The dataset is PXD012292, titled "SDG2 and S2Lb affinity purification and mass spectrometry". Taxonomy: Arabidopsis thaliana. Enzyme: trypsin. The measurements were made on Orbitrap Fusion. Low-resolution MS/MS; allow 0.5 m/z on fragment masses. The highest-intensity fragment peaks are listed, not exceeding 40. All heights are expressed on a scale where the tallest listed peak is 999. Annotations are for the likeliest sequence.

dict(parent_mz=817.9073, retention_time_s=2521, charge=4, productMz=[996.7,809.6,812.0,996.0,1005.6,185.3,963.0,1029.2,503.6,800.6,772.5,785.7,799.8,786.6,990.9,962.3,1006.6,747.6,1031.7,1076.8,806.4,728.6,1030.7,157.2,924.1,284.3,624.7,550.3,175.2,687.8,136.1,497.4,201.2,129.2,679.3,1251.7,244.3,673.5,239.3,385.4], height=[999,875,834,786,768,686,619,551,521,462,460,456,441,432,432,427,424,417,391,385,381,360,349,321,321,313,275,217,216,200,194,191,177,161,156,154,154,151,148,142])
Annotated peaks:
1005.6  y9
924.1  y26^3
1029.2  y29^3
185.3  b2
129.2  y1-H2O
497.4  y4-NH3
157.2  a2
284.3  y2 or b3
385.4  y3 or b4
503.6  y9^2 or b10^2
962.3  y27^3 or b28^3
996.0  y28^3 or b29^3
1006.6  y9 13C
Putative peptide: LAVTDDTSSDLPHSTHVLSSTVPLGHSETHK - 90%
Modified residues: none; Calculated mass: 3267.6008 Da; Precursor mass error: -0.2 ppm; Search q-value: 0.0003; Precursor neutral mass: 3267.600 Da; Order not shown by the fragments: L1-A2, V3-D5, D6-V22, P23-K31